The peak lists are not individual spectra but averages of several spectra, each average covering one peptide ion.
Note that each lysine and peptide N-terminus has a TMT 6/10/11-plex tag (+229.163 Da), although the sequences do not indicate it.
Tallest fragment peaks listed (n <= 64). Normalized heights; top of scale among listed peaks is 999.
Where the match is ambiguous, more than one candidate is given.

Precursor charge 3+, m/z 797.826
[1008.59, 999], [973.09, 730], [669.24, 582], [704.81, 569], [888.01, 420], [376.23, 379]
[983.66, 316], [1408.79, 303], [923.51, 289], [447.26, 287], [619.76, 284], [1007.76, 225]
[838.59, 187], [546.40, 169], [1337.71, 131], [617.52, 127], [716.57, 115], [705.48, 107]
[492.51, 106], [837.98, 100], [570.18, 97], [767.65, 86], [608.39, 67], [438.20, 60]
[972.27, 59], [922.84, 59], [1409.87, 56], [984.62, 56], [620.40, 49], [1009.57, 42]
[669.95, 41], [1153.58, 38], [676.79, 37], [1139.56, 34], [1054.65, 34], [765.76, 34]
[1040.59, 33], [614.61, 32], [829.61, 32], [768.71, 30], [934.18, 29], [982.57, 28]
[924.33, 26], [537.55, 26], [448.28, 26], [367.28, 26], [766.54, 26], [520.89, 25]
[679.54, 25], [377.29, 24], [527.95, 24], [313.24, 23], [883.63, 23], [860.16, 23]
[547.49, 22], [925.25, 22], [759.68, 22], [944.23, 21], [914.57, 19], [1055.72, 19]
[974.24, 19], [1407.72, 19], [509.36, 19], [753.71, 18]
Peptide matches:
#1 VADVPTLDVVVAPGLVAVAK, 99%
Mods: only the fixed ones; Calculated mass: 2390.4554 Da; Explained intensity: 80%; Backbone bonds with an ion: 11 of 19; Order taken from the database: V1-D8, P13-G14
What each peak is: 376.23 (y1) | 377.29 (y1 iso1) | 447.26 (y2) | 448.28 (y2 iso1) | 492.51 (y8^2+) | 527.95 (y9^2+) | 546.40 (y3) | 547.49 (y3 iso1) | 617.52 (y4) | 619.76 (b10^2+) | 669.24 (b11^2+) | 704.81 (b12^2+) | 716.57 (y5) | 829.61 (y6) | 838.59 (b15^2+) | 888.01 (b16^2+) | 923.51 (b17^2+) | 973.09 (b18^2+) | 983.66 (y8) | 984.62 (y8 iso1) | 1008.59 (b19^2+) | 1040.59 (b8) | 1054.65 (y9) | 1055.72 (y9 iso1) | 1139.56 (b9) | 1337.71 (b11) | 1408.79 (b12) | 1409.87 (b12 iso1)

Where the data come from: This one is from Zea mays. Precursor fragmentation: CID. The fragment scans are low resolution (about ±0.5 m/z).